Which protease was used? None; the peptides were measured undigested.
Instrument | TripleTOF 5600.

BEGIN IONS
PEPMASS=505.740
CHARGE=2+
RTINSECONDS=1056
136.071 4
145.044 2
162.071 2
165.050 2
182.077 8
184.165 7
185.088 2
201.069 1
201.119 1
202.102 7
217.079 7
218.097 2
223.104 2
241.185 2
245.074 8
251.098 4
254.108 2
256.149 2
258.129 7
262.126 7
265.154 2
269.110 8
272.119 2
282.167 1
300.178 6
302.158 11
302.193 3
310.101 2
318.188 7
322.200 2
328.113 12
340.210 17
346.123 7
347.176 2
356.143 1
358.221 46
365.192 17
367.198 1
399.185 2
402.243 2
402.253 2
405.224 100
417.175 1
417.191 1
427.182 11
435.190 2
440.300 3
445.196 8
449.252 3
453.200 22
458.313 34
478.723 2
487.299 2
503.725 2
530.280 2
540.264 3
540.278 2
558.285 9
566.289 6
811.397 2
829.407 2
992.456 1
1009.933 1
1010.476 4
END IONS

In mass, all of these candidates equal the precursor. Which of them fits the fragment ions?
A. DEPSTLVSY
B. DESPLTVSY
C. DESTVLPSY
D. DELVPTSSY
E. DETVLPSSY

Candidate E. In terms of matched b and y ions, the counts are 4 for A, 4 for B, 4 for C, 5 for D and 10 for E.

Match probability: 0.99
Identified fragments: 182.077 -> y1, 269.110 -> y2, 356.143 -> y3, 453.200 -> y4, 566.289 -> y5, 245.074 -> b2, 346.123 -> b3, 445.196 -> b4, 558.285 -> b5, 829.407 -> b8, 251.098 -> y2-H2O, 435.190 -> y4-H2O, 328.113 -> b3-H2O, 427.182 -> b4-H2O, 540.264 -> b5-H2O, 811.397 -> b8-H2O, 217.079 -> a2, 417.191 -> a4, 530.280 -> a5, 1010.476 -> precursor, 272.119 -> internal-PSS